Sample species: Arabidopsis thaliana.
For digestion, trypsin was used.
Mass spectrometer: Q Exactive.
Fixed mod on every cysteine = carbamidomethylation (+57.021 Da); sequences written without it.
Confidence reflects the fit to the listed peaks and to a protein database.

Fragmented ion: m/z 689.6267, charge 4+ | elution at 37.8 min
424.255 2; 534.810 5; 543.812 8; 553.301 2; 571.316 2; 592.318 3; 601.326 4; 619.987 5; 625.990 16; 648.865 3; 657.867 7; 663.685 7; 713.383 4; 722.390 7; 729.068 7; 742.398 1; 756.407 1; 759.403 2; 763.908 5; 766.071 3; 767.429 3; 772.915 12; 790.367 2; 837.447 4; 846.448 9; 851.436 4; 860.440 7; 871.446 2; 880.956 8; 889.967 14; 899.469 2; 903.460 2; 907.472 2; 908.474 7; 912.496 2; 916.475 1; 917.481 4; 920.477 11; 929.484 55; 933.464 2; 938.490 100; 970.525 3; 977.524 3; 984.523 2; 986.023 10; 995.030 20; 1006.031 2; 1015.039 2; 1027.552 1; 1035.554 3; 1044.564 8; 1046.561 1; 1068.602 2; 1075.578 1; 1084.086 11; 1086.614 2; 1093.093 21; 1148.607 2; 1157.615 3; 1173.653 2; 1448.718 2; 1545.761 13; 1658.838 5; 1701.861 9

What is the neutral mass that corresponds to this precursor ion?
It is 2754.478 Da, since (m/z − 1.00728) × 4 gives that value.

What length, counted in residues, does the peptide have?
Number of residues: 25.

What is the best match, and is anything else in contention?
AALSVEPVLPSFTEIDSGNLRIDRR (near certain, 99%)

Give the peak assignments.
1086.614  y9
543.812  y9(2+)
601.326  y10(2+)
657.867  y11(2+)
722.390  y12(2+)
772.915  y13(2+)
846.448  y14(2+)
889.967  y15(2+)
938.490  y16(2+)
625.990  y16(3+)
995.030  y17(2+)
663.685  y17(3+)
1044.564  y18(2+)
1093.093  y19(2+)
729.068  y19(3+)
1157.615  y20(2+)
571.316  b6
767.429  b8
1068.602  y9-18
534.810  y9-18(2+)
592.318  y10-18(2+)
648.865  y11-18(2+)
713.383  y12-18(2+)
763.908  y13-18(2+)
837.447  y14-18(2+)
880.956  y15-18(2+)
929.484  y16-18(2+)
986.023  y17-18(2+)
1035.554  y18-18(2+)
1084.086  y19-18(2+)
1148.607  y20-18(2+)
424.255  b5-18
553.301  b6-18